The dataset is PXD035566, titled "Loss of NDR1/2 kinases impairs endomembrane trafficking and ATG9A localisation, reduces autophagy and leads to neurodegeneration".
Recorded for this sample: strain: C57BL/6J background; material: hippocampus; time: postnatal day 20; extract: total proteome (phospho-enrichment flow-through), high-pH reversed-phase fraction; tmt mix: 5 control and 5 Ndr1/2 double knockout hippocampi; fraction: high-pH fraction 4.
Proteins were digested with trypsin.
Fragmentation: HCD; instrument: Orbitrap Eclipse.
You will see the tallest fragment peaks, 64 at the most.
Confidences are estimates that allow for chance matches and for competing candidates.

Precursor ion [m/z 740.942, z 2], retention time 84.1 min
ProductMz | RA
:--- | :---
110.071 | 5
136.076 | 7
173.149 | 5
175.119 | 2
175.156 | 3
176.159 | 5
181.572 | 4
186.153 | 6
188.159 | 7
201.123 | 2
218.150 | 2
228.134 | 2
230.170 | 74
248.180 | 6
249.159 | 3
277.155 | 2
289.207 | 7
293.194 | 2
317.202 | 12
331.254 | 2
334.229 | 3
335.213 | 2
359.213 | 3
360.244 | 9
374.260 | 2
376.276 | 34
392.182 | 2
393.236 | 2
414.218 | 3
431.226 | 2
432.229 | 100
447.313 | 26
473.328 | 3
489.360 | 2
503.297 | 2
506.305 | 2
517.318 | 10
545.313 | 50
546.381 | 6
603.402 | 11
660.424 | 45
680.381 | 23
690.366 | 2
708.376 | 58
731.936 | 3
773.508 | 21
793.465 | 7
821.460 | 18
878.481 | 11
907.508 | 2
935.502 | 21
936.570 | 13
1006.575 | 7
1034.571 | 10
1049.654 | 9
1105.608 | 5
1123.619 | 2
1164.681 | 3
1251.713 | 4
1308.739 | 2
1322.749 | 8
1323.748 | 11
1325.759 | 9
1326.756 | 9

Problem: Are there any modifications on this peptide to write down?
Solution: Affirmative: a TMT 6/10/11-plex tag on the N-terminus and a TMT 6/10/11-plex tag on K10.

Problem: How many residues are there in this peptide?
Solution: A total of 10 residues.

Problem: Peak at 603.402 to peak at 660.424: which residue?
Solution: The observed gap, 57.022, agrees with the residue mass of glycine (G), 57.021.

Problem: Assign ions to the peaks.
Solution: 376.276 is y1, 447.313 is y2, 546.381 is y3, 603.402 is y4, 660.424 is y5, 773.508 is y6, 936.570 is y7, 1049.654 is y8, 1164.681 is y9, 317.202 is b1, 432.229 is b2, 545.313 is b3, 708.376 is b4, 821.460 is b5, 878.481 is b6, 935.502 is b7, 1034.571 is b8, 1105.608 is b9, 414.218 is b2-H2O, 690.366 is b4-H2O, 289.207 is a1, 517.318 is a3, 680.381 is a4, 793.465 is a5, 907.508 is a7, 1006.575 is a8, 731.936 is p-H2O²⁺, 228.134 is internal IGG, 249.159 is internal LY-CO, 277.155 is internal LY, 392.182 is internal DLY, 136.076 is imm. Y, 230.170 is whole tag

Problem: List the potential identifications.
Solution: [TMT6plex]-SDLYIGGVAK[TMT6plex] - 99%

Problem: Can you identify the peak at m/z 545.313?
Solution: Assignment for m/z 545.313: b3, i.e. the first 3 residues (SDL), charge 1+.

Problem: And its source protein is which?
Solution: Neurexin-1 (Nrxn1, Q9CS84), residues 1031 to 1040.

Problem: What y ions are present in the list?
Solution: y1, y2, y3, y4, y5, y6, y7, y8 and y9.